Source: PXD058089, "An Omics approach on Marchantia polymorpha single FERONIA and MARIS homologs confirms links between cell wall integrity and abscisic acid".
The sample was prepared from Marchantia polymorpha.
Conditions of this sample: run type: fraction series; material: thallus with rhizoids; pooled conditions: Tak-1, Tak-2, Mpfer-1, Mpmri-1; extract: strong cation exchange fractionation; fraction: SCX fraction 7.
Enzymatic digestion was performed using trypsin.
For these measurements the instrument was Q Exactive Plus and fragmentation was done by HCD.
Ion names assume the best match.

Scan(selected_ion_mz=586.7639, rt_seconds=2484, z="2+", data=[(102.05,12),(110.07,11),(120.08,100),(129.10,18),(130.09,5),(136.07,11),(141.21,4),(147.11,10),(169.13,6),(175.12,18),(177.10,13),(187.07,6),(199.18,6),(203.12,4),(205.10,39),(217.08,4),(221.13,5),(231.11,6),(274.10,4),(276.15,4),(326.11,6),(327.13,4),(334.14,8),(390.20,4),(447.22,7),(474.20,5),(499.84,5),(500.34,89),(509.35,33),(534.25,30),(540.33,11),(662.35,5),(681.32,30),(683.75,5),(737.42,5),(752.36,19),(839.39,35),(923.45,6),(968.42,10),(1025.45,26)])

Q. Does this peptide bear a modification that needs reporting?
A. No, none.

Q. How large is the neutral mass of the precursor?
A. 1171.513 Da, from (m/z − 1.00728) × 2.

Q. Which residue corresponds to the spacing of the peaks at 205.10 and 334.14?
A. Here the gap is 129.04, a match for glutamate (E) with its residue mass of 129.04.

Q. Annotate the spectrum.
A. [(147.11, "y1+"), (276.15, "y2+"), (390.20, "y3+"), (447.22, "y4+"), (534.25, "y5+"), (681.32, "y6+"), (752.36, "y7+"), (839.39, "y8+"), (968.42, "y9+"), (1025.45, "y10+"), (205.10, "b2+"), (334.14, "b3+"), (129.10, "y1-H2O+"), (130.09, "y1-NH3+"), (474.20, "b5-H2O+"), (177.10, "a2+"), (187.07, "int. GE"), (217.08, "int. ES"), (274.10, "int. GES"), (102.05, "E immonium"), (120.08, "F immonium")]

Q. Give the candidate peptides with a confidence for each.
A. FGESAFSGNEK (confidence 0.99)

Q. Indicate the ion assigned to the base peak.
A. The ion at m/z 120.08 is F immonium, corresponding to the immonium ion of phenylalanine.